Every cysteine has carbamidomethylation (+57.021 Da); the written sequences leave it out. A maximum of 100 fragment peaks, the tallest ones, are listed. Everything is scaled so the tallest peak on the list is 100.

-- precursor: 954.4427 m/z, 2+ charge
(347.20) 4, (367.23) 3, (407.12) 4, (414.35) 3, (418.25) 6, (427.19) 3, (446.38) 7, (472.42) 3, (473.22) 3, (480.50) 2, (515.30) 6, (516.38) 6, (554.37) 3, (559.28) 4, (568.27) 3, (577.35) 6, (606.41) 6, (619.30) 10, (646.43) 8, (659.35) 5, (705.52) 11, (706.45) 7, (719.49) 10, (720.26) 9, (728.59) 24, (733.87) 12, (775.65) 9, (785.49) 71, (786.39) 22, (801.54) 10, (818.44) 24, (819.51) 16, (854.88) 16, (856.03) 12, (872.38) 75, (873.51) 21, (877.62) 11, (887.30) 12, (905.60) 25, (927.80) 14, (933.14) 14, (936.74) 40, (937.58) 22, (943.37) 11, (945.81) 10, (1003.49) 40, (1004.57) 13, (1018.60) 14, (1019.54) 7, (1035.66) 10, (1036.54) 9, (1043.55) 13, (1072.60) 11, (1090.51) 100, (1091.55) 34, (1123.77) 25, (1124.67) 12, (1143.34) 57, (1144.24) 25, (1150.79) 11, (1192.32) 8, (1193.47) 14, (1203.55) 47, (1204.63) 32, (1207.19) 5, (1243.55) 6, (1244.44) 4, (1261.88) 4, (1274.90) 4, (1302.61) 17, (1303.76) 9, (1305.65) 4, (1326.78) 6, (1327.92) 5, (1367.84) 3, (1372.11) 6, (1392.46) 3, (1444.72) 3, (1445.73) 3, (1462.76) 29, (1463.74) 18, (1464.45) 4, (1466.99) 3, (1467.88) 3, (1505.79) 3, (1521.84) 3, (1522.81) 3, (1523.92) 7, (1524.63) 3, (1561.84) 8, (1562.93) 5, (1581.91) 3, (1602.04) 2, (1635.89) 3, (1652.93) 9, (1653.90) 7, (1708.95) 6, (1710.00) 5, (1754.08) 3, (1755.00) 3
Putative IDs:
#1 AQFVCVISMSGPDMETK(+8.01) (99%)
PTMs: a heavy SILAC label on K17; Precursor mass error: -0.5 ppm; Explained intensity: 62%; Backbone bonds with an ion: 12 of 16; Protein: dITP/XTP pyrophosphatase (SAV1152, P64309); Neutral mass: 1906.871 Da; Residues the ladder does not order: A1-Q2, P12-M14, T16-K17
Peak annotations: 347.20 is b3; 367.23 is y3-H2O; 418.25 is a4; 446.38 is b4; 606.41 is b5; 705.52 is b6; 728.59 is y6; 785.49 is y7; 786.39 is y7 isotope; 801.54 is b7-NH3; 818.44 is b7; 819.51 is b7 isotope; 854.88 is y15^2+; 872.38 is y8; 873.51 is y8 isotope; 905.60 is b8; 945.81 is precursor-H2O^2+; 1003.49 is y9; 1004.57 is y9 isotope; 1018.60 is b9-H2O; 1072.60 is y10-H2O; 1090.51 is y10; 1091.55 is y10 isotope; 1123.77 is b10; 1124.67 is b10 isotope; 1203.55 is y11; 1204.63 is y11 isotope; 1302.61 is y12; 1303.76 is y12 isotope; 1444.72 is y13-H2O; 1462.76 is y13; 1463.74 is y13 isotope; 1505.79 is b14-H2O; 1523.92 is b14; 1561.84 is y14; 1562.93 is y14 isotope; 1652.93 is b15; 1653.90 is b15 isotope; 1708.95 is y15; 1710.00 is y15 isotope

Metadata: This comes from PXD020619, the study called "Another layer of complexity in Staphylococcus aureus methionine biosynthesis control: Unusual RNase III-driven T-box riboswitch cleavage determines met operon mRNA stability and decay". Species: Staphylococcus aureus subsp. aureus str. Newman. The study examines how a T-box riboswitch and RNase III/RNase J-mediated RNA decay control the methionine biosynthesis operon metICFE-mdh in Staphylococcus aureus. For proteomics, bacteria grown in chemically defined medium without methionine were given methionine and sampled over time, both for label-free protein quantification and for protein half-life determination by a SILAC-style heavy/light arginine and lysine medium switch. The sample: strain: Newman; material: cells; medium: chemically defined medium without methionine; treatment: methionine addition after methionine deprivation; dose: 10 mM methionine. The peptides come from proteins digested with trypsin. Low-resolution MS/MS; allow 0.5 m/z on fragment masses.